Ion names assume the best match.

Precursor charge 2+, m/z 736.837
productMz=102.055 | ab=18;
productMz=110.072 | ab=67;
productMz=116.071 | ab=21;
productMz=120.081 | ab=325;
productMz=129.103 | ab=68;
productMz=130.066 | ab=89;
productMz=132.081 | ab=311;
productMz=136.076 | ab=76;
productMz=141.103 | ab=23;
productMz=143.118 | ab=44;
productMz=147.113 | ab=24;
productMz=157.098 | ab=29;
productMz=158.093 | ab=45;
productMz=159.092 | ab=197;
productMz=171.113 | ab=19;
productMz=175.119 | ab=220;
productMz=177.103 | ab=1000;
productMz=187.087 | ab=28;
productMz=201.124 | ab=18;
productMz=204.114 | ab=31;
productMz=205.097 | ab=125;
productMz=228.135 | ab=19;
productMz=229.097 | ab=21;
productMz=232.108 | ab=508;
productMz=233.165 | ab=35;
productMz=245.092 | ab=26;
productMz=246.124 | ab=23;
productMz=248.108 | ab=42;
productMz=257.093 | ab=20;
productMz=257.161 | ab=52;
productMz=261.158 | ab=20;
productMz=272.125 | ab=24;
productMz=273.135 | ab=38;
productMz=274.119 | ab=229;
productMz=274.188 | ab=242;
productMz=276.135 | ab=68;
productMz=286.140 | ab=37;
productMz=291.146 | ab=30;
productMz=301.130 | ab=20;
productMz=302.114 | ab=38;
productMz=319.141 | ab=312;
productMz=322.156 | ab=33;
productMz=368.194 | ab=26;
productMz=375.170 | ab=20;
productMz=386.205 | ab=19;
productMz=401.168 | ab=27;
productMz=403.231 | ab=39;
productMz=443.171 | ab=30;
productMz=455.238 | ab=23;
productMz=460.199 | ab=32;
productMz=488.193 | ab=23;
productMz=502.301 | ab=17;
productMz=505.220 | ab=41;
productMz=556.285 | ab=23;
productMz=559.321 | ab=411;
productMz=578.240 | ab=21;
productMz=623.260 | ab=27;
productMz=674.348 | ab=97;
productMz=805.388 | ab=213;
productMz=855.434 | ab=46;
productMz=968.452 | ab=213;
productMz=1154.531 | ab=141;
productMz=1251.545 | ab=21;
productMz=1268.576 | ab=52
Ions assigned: 175.12: y1 +R | 274.19: y2 +V | 403.23: y3 +E | 502.30: y4 +V | 559.32: y5 +G | 674.35: y6 +D | 805.39: y7 +M | 968.45: y8 +Y | 1154.53: y9 +W | 1268.58: y10 +N | 205.10: b1 +(+57.02)-F | 319.14: b2 +N | 505.22: b3 +W | 158.09: y1-NH3 | 257.16: y2-NH3 | 386.21: y3-NH3 | 1251.55: y10-NH3 | 301.13: b2-H2O | 302.11: b2-NH3 | 488.19: b3-NH3 | 177.10: a1 | 291.15: a2 | 129.10: internal-GV-CO | 157.10: internal-GV | 272.13: internal-DGV | 286.14: internal-GVE | 401.17: internal-DGVE | 102.06: Imm-E | 120.08: Imm-F | 136.08: Imm-Y | 159.09: Imm-W
Peptide matches:
  (+57.02)-FNWYMDGVEVR | 0.80

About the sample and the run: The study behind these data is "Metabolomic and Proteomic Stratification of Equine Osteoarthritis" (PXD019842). The biological source of the sample is Equus caballus. Sample details: material: synovial fluid; extract: native (no depletion). Digestion protease: trypsin. Instrument of acquisition: Q Exactive.